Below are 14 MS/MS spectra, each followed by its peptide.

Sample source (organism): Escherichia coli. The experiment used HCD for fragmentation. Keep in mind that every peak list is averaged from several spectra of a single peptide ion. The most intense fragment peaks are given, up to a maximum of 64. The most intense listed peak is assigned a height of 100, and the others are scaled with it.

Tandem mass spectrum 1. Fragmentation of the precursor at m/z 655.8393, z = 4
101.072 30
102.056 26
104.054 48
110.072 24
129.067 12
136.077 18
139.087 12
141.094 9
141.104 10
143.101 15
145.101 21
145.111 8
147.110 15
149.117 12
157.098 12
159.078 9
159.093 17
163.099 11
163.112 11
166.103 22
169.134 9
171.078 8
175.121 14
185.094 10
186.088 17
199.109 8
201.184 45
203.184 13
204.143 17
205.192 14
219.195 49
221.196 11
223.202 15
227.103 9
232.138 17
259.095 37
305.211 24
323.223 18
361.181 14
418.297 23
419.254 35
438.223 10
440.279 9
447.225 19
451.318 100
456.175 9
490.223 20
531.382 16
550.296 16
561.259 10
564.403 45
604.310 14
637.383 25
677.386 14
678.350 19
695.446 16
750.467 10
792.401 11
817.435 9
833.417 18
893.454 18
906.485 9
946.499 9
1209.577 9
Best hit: [+304.2054]-NMQNTMGQVTTSAEQMLK[+304.2054] (confident)
Protein's organism: Escherichia coli
Assignments: 101.072 is imm. Q, 102.056 is imm. E, 104.054 is imm. M, 305.211 is whole tag, 419.254 is b1, 451.318 is y1, 550.296 is b2, 564.403 is y2, 678.350 is b3, 695.446 is y3, 792.401 is b4, 893.454 is b5, 1209.577 is b8

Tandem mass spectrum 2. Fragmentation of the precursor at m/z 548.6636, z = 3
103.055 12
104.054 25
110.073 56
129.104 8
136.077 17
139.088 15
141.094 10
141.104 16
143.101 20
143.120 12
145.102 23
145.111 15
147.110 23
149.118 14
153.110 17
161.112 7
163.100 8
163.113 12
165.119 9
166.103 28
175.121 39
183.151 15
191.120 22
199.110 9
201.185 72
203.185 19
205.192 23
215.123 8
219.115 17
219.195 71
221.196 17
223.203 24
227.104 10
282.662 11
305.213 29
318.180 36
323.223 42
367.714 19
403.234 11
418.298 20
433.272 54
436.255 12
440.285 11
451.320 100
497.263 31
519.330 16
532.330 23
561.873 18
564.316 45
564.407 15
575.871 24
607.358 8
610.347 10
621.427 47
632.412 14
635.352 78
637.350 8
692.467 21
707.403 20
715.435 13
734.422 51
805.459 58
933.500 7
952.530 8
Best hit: [+304.2054]-QMAVAFAGLK[+304.2054] (confident)
Protein's organism: Escherichia coli
Assignments: 104.054 is imm. M, 305.213 is whole tag, 318.180 is int(VAF), 433.272 is b1, 451.320 is y1, 532.330 is y8-17^2, 564.316 is b2, 564.407 is y2, 607.358 is a3, 621.427 is y3, 635.352 is b3, 692.467 is y4, 734.422 is b4, 805.459 is b5, 952.530 is b6

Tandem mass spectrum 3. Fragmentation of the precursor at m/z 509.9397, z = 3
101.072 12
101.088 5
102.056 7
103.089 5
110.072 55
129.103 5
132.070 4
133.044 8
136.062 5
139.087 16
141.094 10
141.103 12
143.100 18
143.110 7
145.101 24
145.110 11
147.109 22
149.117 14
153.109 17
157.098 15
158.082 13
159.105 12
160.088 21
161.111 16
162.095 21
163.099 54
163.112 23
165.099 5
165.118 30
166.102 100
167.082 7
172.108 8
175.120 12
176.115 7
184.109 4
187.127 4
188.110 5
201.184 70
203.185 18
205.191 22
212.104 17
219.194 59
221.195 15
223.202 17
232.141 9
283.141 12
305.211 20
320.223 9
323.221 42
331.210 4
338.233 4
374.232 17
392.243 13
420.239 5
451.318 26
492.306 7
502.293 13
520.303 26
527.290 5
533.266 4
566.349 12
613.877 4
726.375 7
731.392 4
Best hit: [+304.2054]-SQPNAC[+57.0215]DK[+304.2054] (probable)
Protein's organism: Escherichia coli
Assignments: 101.072 is imm. Q, 133.044 is imm. C(cam), 305.211 is whole tag, 392.243 is b1, 451.318 is y1, 492.306 is a2, 502.293 is b2-18, 520.303 is b2, 566.349 is y2, 726.375 is y3, 731.392 is b4

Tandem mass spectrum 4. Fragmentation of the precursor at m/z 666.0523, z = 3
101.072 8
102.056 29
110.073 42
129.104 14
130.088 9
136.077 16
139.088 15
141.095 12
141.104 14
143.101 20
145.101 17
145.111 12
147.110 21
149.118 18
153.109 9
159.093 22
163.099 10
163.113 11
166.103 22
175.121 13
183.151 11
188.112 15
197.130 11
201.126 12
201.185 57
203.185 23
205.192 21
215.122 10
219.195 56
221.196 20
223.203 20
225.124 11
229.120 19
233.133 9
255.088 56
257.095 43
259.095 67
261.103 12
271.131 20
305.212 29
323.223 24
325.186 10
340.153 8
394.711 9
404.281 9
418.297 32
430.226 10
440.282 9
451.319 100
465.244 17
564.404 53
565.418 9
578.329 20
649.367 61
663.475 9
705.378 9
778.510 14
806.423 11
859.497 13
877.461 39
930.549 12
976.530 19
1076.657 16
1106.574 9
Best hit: [+304.2054]-LN[+0.9840]GDTAVELDVLK[+304.2054] (confident)
Protein's organism: Escherichia coli
Assignments: 102.056 is imm. E, 305.212 is whole tag, 418.297 is b1, 451.319 is y1, 564.404 is y2, 663.475 is y3, 705.378 is b4, 778.510 is y4, 806.423 is b5, 877.461 is b6, 976.530 is b7

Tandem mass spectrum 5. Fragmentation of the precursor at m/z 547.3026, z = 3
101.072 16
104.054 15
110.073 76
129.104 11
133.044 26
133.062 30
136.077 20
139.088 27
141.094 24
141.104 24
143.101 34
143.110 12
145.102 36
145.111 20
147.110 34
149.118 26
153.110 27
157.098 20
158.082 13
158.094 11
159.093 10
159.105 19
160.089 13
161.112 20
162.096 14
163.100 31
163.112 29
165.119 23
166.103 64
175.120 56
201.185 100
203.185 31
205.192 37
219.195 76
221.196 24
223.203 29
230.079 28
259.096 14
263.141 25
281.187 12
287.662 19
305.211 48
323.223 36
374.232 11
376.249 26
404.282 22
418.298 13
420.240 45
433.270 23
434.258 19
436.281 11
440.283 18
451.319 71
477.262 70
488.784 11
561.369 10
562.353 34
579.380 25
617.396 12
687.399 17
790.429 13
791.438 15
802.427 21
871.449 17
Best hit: [+304.2054]-N[+0.9840]GPLDC[+57.0215]VQK[+304.2054] (confident)
Protein's organism: Escherichia coli
Assignments: 101.072 is imm. Q, 133.044 is imm. C(cam), 305.211 is whole tag, 420.240 is b1, 451.319 is y1, 477.262 is b2, 561.369 is y2-18, 562.353 is y2-17, 579.380 is y2, 687.399 is b4, 802.427 is b5

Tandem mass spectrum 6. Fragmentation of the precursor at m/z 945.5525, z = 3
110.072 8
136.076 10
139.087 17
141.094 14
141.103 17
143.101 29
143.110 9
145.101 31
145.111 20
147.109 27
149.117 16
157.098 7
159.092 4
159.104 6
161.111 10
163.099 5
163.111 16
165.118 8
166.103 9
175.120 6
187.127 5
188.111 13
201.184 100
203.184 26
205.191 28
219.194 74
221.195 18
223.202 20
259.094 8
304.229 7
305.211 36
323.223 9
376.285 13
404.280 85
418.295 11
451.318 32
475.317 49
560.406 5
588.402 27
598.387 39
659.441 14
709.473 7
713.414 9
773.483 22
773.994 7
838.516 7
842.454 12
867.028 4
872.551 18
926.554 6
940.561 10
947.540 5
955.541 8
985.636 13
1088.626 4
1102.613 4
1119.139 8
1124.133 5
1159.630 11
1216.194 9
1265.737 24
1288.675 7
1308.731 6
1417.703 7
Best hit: [+304.2054]-VAIANVLK[+304.2054]EEGFIEDFK[+304.2054] (confident)
Protein's organism: Escherichia coli
Assignments: 305.211 is whole tag, 376.285 is a1, 404.280 is b1, 451.318 is y1, 475.317 is b2, 560.406 is a3, 588.402 is b3, 598.387 is y2, 659.441 is b4, 709.473 is b8^2, 713.414 is y3, 773.483 is b5, 773.994 is b9^2, 838.516 is b10^2, 842.454 is y4, 867.028 is b11^2, 872.551 is b6, 940.561 is b12^2, 955.541 is y5, 985.636 is b7, 1102.613 is y6, 1119.139 is b15^2, 1124.133 is y14^2, 1159.630 is y7, 1216.194 is y16^2, 1288.675 is y8

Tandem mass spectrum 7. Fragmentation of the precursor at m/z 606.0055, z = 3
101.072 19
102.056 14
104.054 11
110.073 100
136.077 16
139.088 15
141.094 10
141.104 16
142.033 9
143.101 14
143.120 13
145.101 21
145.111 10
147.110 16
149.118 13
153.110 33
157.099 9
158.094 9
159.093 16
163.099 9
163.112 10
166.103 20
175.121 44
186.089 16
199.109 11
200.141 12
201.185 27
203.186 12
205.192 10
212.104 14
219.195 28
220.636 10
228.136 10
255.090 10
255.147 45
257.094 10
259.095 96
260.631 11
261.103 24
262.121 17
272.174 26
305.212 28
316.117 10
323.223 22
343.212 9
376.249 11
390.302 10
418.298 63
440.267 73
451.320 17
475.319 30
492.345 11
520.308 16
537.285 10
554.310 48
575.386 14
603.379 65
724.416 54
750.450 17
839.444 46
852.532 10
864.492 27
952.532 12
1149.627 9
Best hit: [+304.2054]-LGQFNLDGINPAPR (confident)
Protein's organism: Escherichia coli
Assignments: 101.072 is imm. Q, 158.094 is y1-17, 175.121 is y1, 186.089 is int(GQ), 200.141 is int(NL-28), 212.104 is int(NP), 220.636 is y4^2, 228.136 is int(NL), 255.147 is y2-17, 262.121 is int(FN), 272.174 is y2, 305.212 is whole tag, 343.212 is y3, 390.302 is a1, 418.298 is b1, 440.267 is y4, 475.319 is b2, 537.285 is y5-17, 554.310 is y5, 575.386 is a3, 603.379 is b3, 724.416 is y7, 750.450 is b4, 839.444 is y8, 864.492 is b5, 952.532 is y9, 1149.627 is b8

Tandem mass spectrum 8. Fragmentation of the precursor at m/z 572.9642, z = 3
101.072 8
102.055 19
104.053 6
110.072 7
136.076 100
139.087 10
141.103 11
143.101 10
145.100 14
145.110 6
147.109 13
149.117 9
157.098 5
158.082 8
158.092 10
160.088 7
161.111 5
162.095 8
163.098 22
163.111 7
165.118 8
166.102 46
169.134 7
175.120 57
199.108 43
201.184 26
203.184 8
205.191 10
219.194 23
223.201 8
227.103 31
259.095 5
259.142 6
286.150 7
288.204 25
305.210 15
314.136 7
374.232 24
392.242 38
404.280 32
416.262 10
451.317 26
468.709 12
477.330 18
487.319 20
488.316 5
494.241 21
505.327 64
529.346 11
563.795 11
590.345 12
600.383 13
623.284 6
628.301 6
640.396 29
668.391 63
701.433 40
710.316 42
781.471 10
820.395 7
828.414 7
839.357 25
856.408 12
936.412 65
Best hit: [+304.2054]-SLYLPESESMTR (confident)
Protein's organism: Escherichia coli
Assignments: 102.055 is imm. E, 104.053 is imm. M, 136.076 is imm. Y, 158.092 is y1-17, 175.120 is y1, 199.108 is int(PE-28), 227.103 is int(PE), 259.142 is y2-17, 305.210 is whole tag, 314.136 is int(PES), 392.242 is b1, 468.709 is y8^2, 477.330 is a2, 487.319 is b2-18, 488.316 is b2-18 iso1, 494.241 is y4, 505.327 is b2, 623.284 is y5, 640.396 is a3, 668.391 is b3, 710.316 is y6, 781.471 is b4, 839.357 is y7, 936.412 is y8

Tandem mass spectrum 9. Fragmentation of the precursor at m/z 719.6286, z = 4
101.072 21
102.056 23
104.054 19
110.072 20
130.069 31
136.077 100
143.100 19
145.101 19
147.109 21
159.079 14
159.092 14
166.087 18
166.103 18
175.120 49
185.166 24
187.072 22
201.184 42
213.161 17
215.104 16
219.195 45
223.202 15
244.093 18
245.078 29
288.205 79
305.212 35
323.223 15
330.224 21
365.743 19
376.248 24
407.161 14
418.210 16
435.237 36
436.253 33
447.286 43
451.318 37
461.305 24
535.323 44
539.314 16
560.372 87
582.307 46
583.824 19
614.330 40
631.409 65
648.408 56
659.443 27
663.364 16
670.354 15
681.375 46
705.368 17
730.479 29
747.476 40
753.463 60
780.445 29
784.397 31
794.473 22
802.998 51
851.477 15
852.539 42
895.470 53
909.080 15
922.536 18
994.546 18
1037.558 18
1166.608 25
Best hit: [+304.2054]-MVLVLGQEYEGLPDAARDPNDLR (probable)
Protein's organism: Escherichia coli
Assignments: 101.072 is imm. Q, 102.056 is imm. E, 104.054 is imm. M, 136.077 is imm. Y, 175.120 is y1, 288.205 is y2, 305.212 is whole tag, 436.253 is b1, 535.323 is b2, 614.330 is y5, 648.408 is b3, 705.368 is y13^2, 747.476 is b4

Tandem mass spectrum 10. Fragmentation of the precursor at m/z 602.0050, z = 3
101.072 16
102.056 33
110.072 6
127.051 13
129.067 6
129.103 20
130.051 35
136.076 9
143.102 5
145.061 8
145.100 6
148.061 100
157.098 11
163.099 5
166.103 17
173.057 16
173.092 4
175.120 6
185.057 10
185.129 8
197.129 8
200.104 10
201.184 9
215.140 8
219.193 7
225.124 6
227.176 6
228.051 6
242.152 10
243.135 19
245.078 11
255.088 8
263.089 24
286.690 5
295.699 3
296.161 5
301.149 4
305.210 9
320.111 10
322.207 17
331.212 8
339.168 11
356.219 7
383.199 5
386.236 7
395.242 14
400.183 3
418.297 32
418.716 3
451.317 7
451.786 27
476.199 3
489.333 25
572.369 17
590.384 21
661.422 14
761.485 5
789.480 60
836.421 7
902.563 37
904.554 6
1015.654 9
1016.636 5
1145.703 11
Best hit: [+304.2054]-LATAQLLEIAGVGDE (confident)
Protein's organism: Escherichia coli
Assignments: 101.072 is imm. Q, 102.056 is imm. E, 129.067 is int(AG), 129.103 is int(GV-28), 130.051 is y1-18, 145.061 is int(GD-28), 145.100 is int(AT-28), 148.061 is y1, 157.098 is int(GV), 173.057 is int(GD), 173.092 is int(AT), 185.129 is int(IA), 200.104 is int(AQ), 215.140 is int(LE-28), 225.124 is int(LE-18), 227.176 is int(LL), 242.152 is int(QL), 243.135 is int(LE), 245.078 is y2-18, 263.089 is y2, 301.149 is int(TAQ), 305.210 is whole tag, 320.111 is y3, 356.219 is int(LLE), 418.297 is b1, 476.199 is y5, 489.333 is b2, 572.369 is b3-18, 590.384 is b3, 661.422 is b4, 761.485 is a5, 789.480 is b5, 902.563 is b6, 1015.654 is b7

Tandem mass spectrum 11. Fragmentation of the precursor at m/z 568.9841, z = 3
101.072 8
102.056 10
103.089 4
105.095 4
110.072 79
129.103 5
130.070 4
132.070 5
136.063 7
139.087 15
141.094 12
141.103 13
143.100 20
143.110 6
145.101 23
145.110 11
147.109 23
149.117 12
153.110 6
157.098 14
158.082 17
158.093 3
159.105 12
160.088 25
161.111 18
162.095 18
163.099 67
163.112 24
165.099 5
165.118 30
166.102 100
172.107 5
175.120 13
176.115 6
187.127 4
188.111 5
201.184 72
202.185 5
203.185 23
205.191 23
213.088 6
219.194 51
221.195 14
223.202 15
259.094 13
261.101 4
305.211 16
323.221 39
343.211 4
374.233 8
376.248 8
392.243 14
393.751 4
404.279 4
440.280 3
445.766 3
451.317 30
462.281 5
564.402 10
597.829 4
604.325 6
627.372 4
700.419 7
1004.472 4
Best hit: [+304.2054]-SPN[+0.9840]AAEEHLK[+304.2054] (probable)
Protein's organism: Escherichia coli
Assignments: 102.056 is imm. E, 110.072 is imm. H, 305.211 is whole tag, 392.243 is b1, 451.317 is y1, 564.402 is y2, 604.325 is b3, 1004.472 is b7

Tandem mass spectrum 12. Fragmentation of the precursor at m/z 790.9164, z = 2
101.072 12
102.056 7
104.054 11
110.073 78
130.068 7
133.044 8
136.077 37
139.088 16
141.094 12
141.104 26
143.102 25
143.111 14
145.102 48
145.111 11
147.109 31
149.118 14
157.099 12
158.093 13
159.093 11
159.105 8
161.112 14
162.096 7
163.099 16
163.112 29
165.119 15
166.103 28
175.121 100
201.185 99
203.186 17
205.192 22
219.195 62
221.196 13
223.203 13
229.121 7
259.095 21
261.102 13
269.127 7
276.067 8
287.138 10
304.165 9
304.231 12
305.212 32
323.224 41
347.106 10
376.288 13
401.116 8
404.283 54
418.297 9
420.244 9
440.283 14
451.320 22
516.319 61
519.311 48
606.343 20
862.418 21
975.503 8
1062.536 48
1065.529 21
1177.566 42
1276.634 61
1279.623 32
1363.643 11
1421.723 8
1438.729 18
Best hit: [+304.2054]-VDSIAC[+57.0215]DLVER (confident)
Protein's organism: Escherichia coli
Assignments: 102.056 is imm. E, 133.044 is imm. C(cam), 158.093 is y1-17, 175.121 is y1, 287.138 is y2-17, 304.165 is y2, 305.212 is whole tag, 347.106 is int(AC[+57.0215]D), 376.288 is a1, 404.283 is b1, 516.319 is y4, 519.311 is b2, 606.343 is b3, 862.418 is y7, 975.503 is y8, 1062.536 is y9, 1065.529 is b7, 1177.566 is y10

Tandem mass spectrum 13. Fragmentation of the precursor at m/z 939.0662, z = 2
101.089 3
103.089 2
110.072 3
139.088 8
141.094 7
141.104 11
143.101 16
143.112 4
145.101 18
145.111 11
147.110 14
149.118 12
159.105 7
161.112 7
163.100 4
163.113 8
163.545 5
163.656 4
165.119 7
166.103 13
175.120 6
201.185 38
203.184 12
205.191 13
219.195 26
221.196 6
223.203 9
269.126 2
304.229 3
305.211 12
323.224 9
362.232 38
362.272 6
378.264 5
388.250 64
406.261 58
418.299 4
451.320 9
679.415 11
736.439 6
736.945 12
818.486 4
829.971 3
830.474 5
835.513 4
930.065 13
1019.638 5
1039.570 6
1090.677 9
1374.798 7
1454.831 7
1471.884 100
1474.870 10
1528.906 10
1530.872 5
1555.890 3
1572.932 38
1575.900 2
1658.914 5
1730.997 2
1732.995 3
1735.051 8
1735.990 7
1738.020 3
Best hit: [+304.2054]-TPGNIAAIRPMK[+304.2054] (confident)
Protein's organism: Escherichia coli
Assignments: 269.126 is int(PGN), 305.211 is whole tag, 378.264 is a1, 406.261 is b1, 451.320 is y1, 679.415 is y3, 736.439 is y11^2, 818.486 is y4-17, 835.513 is y4, 930.065 is p-18^2, 1019.638 is y6, 1090.677 is y7, 1454.831 is y11-17, 1471.884 is y11

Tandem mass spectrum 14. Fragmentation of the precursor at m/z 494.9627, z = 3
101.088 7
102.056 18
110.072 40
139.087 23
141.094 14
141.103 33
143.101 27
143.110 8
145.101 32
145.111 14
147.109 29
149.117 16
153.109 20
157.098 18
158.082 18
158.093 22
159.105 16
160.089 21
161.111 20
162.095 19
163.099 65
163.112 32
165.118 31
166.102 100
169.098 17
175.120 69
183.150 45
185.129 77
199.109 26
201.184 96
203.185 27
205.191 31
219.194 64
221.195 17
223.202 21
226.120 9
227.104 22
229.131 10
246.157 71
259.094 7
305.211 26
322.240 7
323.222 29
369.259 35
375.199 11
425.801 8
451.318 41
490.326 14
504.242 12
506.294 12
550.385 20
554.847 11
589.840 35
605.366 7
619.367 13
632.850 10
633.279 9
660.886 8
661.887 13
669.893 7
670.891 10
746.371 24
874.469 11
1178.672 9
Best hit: [+304.2054]-K[+304.2054]LEEEAR (confident)
Protein's organism: Escherichia coli
Assignments: 102.056 is imm. E, 158.093 is y1-17, 175.120 is y1, 229.131 is y2-17, 246.157 is y2, 305.211 is whole tag, 369.259 is b1^2, 375.199 is y3, 425.801 is b2^2, 490.326 is b3^2, 504.242 is y4, 554.847 is b4^2, 619.367 is b5^2, 633.279 is y5, 746.371 is y6